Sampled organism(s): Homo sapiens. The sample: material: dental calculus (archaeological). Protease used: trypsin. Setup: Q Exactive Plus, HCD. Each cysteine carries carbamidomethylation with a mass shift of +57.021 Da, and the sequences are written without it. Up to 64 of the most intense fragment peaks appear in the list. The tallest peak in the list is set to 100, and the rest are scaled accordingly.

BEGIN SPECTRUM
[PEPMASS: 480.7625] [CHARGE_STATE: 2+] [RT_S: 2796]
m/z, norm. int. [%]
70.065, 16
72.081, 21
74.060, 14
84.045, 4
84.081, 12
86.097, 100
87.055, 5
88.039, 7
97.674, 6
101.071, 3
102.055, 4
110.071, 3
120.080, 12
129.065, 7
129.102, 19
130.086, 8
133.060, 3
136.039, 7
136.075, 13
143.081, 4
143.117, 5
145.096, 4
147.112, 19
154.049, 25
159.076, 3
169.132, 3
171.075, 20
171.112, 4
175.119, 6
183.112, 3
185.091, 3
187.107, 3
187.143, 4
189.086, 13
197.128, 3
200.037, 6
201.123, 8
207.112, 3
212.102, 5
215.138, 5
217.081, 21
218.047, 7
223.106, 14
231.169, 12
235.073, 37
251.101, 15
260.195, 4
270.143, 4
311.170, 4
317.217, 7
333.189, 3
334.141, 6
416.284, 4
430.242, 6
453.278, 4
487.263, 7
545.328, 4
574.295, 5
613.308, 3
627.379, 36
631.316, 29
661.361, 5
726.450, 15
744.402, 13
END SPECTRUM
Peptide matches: {"SM(+15.99)VPNVGLK": "99%"}
PTMs: oxidation on M2
Formula: C41H73N11O13S
Error: -0.6 ppm
Matched intensity: 52%
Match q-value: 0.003
Neutral mass: 959.510 Da
Specificity: one end was not made by the enzyme
Order not fixed by the main ion series: S1-M2, P4-N5
Annotated peaks: 86.097 immonium L/I | 235.073 b2 | 627.379 y6 | 72.081 immonium V | 171.075 b2-CH4SO | 147.112 y1 | 129.102 y1-H2O | 70.065 immonium P | 726.450 y7 | 84.081 immonium K-NH3 | 130.086 y1-NH3 | 317.217 y3 | 334.141 b3 | 87.055 immonium N | 143.117 internal GL-CO | 212.102 internal PN | 260.195 y2 | 311.170 internal VPN | 171.112 internal GL | 270.143 b3-CH4SO | 416.284 y4 | 169.132 internal VP-CO | 197.128 internal VP